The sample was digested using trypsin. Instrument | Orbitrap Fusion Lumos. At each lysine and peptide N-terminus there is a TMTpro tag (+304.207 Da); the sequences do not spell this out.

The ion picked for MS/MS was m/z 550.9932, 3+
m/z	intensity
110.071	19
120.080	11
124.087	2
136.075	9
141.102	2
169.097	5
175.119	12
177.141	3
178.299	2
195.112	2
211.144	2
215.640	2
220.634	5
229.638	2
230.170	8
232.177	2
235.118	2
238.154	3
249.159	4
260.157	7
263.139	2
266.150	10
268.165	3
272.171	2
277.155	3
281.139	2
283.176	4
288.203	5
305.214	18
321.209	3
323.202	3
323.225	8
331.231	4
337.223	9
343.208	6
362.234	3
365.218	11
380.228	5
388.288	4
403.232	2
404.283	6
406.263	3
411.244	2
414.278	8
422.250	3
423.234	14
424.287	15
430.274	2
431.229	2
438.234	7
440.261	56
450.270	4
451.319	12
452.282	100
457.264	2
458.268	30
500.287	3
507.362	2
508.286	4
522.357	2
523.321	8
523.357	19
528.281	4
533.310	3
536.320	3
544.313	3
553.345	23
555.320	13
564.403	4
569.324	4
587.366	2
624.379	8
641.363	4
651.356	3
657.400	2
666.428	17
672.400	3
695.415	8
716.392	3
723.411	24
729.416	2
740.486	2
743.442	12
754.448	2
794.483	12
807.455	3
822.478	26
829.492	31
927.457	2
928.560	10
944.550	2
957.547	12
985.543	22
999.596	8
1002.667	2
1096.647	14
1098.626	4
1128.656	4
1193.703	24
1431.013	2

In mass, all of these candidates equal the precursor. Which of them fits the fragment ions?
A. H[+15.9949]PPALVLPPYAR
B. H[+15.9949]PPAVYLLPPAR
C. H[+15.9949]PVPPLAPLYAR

H[+15.9949]PPAVYLLPPAR, labeled B.

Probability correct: 0.90
Assignments: 110.071: immonium H; 136.075: immonium Y; 141.102: int. PA-CO; 169.097: int. PA; 175.119: y1; 195.112: int. PP; 211.144: int. LP; 220.634: y4++; 229.638: b1++; 249.159: int. YL-CO; 263.139: int. VY; 266.150: int. PPA; 268.165: int. PAV; 277.155: int. YL; 305.214: cleaved tag; 343.208: y3; 365.218: int. PPAV; 422.250: y4-H2O; 423.234: y4-NH3; 430.274: a1; 431.229: int. PAVY; 440.261: y4; 458.268: b1; 528.281: int. PPAVY; 536.320: y5-NH3; 544.313: int. PAVYL; 553.345: y5; 555.320: b2; 624.379: a3; 641.363: int. PPAVYL; 657.400: int. PAVYLL; 666.428: y6; 695.415: a4; 723.411: b4; 794.483: a5; 822.478: b5; 829.492: y7; 928.560: y8; 957.547: a6; 985.543: b6; 999.596: y9; 1096.647: y10; 1098.626: b7; 1193.703: y11